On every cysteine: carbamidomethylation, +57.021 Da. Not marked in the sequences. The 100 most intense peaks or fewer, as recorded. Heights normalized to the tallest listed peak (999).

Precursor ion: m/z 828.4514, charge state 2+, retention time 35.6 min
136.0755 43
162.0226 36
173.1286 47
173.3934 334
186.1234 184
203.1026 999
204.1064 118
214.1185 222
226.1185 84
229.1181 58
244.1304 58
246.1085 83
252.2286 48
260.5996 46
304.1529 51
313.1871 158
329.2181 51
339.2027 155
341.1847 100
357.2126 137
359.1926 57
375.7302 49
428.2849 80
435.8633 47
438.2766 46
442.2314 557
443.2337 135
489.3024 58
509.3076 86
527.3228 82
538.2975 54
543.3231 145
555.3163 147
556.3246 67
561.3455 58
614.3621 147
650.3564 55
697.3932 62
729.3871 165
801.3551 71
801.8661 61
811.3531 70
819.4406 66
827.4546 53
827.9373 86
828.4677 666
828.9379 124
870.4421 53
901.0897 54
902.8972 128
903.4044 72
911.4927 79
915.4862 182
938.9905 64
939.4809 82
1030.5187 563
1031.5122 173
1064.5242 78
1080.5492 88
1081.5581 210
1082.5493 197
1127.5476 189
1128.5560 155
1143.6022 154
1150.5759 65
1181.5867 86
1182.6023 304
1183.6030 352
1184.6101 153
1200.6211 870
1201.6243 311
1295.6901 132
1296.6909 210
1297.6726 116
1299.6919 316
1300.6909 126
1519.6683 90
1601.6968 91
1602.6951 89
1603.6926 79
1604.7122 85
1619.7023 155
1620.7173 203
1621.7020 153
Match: GVSIVGIDSVN(+0.98)APLSAR - 0.99
Matched intensity: 35% | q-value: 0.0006 | Protein match: Acrylyl-CoA reductase AcuI (acuI, A0A0D8FSF4) | Organism: Ferrimicrobium acidiphilum | Precursor neutral mass: 1654.888 Da | Order taken from the database: G1-S3, S9-V10, P13-R17
Annotation:
m/z 543.3231: y5
m/z 614.3621: y6
m/z 729.3871: y7
m/z 915.4862: y9
m/z 1030.5187: y10
m/z 1143.6022: y11
m/z 1200.6211: y12
m/z 1299.6919: y13
m/z 650.3564: y13^2
m/z 244.1304: b3
m/z 357.2126: b4
m/z 1182.6023: y12-H2O
m/z 1183.6030: y12-NH3
m/z 226.1185: b3-H2O
m/z 339.2027: b4-H2O
m/z 438.2766: b5-H2O
m/z 329.2181: a4
m/z 819.4406: precursor-H2O^2
m/z 1184.6101: y12-NH3+i
m/z 1201.6243: y12+i
m/z 1300.6909: y13+i

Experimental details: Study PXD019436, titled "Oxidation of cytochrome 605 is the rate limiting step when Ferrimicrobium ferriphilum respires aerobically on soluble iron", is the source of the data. Organism of origin: Ferrimicrobium acidiphilum DSM 19497. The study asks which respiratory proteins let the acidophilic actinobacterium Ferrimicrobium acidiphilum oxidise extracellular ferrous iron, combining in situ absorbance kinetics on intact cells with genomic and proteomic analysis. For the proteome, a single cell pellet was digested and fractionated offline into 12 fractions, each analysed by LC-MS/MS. Conditions of this sample: run type: fraction series; strain: DSM 19497; material: cells; fraction: basic reverse phase fraction 10. The peptides come from proteins digested with trypsin. Instrument: Orbitrap Fusion; fragmentation: HCD.